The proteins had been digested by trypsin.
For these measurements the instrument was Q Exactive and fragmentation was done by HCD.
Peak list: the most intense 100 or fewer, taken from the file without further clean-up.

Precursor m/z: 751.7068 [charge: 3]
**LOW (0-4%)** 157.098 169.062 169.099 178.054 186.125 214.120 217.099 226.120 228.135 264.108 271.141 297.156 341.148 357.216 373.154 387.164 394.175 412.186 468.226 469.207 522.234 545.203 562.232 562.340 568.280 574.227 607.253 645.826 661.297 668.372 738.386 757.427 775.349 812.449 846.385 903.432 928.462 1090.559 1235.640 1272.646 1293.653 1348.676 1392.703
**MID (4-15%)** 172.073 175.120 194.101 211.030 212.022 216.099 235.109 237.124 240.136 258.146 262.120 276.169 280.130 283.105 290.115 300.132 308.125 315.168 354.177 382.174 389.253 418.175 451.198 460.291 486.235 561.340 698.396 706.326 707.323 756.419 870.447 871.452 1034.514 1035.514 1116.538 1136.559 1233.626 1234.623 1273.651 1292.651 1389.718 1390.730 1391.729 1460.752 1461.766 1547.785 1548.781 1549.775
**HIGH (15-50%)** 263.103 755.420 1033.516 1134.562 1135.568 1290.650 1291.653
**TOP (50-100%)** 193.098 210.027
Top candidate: [+57.0215]-YSQGNVSAVGVTYDGHTALTR [75%] / none of these [25%]
Measured neutral mass: 2252.099 Da
Ion assignments:
* 157.098 = int(VG)
* 172.073 = int(GN)
* 175.120 = y1
* 186.125 = y3-H2O 2+
* 193.098 = a1
* 194.101 = a1 M+1
* 214.120 = int(NV)
* 216.099 = int(SQ)
* 228.135 = int(AVG)
* 240.136 = int(VSA-H2O)
* 258.146 = int(VSA)
* 271.141 = int(GNV)
* 276.169 = y2
* 280.130 = a2
* 290.115 = b2-H2O
* 300.132 = int(QGN)
* 308.125 = b2
* 315.168 = int(SAVG)
* 357.216 = int(VSAV)
* 387.164 = int(SQGN)
* 389.253 = y3
* 418.175 = b3-H2O
* 460.291 = y4
* 561.340 = y5
* 562.340 = y5 M+1
* 607.253 = b5
* 645.826 = y12 2+
* 698.396 = y6
* 706.326 = b6
* 707.323 = b6 M+1
* 738.386 = y7-NH3
* 755.420 = y7
* 756.419 = y7 M+1
* 757.427 = y7 M+2
* 775.349 = b7-H2O
* 846.385 = b8-H2O
* 870.447 = y8
* 871.452 = y8 M+1
* 1033.516 = y9
* 1034.514 = y9 M+1
* 1035.514 = y9 M+2
* 1116.538 = y10-H2O
* 1134.562 = y10
* 1135.568 = y10 M+1
* 1233.626 = y11
* 1234.623 = y11 M+1
* 1272.646 = y12-H2O
* 1273.651 = y12-H2O M+1
* 1290.650 = y12
* 1291.653 = y12 M+1
* 1292.651 = y12 M+2
* 1293.653 = y12 M+3
* 1389.718 = y13
* 1390.730 = y13 M+1
* 1391.729 = y13 M+2
* 1460.752 = y14
* 1461.766 = y14 M+1
* 1547.785 = y15
* 1548.781 = y15 M+1
* 1549.775 = y15 M+2